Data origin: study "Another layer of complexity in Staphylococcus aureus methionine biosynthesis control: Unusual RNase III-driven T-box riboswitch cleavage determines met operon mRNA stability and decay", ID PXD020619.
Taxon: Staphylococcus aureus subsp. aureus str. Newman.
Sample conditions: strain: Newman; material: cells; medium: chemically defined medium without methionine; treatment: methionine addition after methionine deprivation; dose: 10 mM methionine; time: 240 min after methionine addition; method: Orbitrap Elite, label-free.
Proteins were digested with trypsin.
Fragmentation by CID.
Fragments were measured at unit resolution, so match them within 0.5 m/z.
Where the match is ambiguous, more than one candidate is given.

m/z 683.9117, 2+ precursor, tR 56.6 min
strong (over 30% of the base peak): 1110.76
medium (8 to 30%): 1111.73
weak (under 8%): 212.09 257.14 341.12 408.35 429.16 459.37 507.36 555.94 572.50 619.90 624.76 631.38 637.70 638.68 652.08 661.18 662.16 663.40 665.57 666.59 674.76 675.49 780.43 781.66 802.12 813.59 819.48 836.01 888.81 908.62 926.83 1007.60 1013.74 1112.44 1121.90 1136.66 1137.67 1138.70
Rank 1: (cam)-AKPSLQIINVAR
Chance of being right: 85%
Alternative assignments: something else 15%
Modified residues: carbamidomethylation on the N-terminus
Chemical formula: C60H107N19O17
Calculated monoisotopic mass: 1365.8092 Da
Matched intensity: 71%
Cleavages seen: 5 of 11
Measured neutral mass: 1365.809 Da
Annotation: 257.14: b2; 459.37: y4; 555.94: y10++; 572.50: y5; 619.90: y11++; 665.57: b6-NH3; 813.59: y7; 1110.76: y10; 1111.73: y10 13C